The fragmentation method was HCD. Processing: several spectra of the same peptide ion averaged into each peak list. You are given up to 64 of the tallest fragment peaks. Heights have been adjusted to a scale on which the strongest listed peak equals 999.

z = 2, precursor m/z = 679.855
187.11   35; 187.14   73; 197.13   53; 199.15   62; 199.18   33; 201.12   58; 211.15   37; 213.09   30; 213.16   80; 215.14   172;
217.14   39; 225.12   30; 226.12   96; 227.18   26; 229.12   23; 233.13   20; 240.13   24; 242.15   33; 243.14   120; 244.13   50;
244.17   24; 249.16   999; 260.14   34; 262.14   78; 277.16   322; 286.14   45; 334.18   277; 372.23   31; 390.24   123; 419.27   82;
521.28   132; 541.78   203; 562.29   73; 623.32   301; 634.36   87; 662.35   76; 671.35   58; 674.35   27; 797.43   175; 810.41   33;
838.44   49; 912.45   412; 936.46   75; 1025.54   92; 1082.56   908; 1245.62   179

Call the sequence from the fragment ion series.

In neutral form, the 2+ precursor at m/z 679.855 has a mass of 1357.695 Da.

y series, read from the C-terminus, beginning at water plus a proton (19.018):
y2 262.14: +243.12 = possibly D + K, or R + S (order not shown)
y3 390.24: +128.10 = K
y4 521.28: +131.04 = M
y5 634.36: +113.08 = L/I
y6 797.43: +163.07 = Y
y7 912.45: +115.02 = D
y8 1025.54: +113.09 = L/I
y9 1082.56: +57.02 = G
y10 1245.62: +163.06 = Y
The gap from the last y ion to the whole peptide (MH+) is 113.08, which corresponds to L/I

From the N-terminus, the b series, with one proton (1.007) as its origin:
b2 277.16: +276.15 = possibly L/I + Y (order not shown)
b3 334.18: +57.02 = G
b5 562.29: +228.11 = possibly D + L/I, or E + V, or M + P (order not shown)
b7 838.44: +276.15 = possibly L/I + Y (order not shown)

What the steps support is LYGLDYLMK<243.12>; they leave the rest open. L = Leu or Ile.

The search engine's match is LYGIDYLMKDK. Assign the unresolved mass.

243.12: DK, 243.122 by calculation
Whole peptide: calculated 1357.695 Da, measured 1357.695.

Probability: 99%
Identified fragments: 201.12 internal ID-28 | 229.12 internal ID | 244.13 y2-18 | 249.16 a2 | 260.14 internal MK | 262.14 y2 | 277.16 b2 | 286.14 internal GID | 334.18 b3 | 372.23 y3-18 | 390.24 y3 | 521.28 y4 | 541.78 y9^2+ | 562.29 b5 | 623.32 y10^2+ | 634.36 y5 | 797.43 y6 | 838.44 b7 | 912.45 y7 | 1025.54 y8 | 1082.56 y9 | 1245.62 y10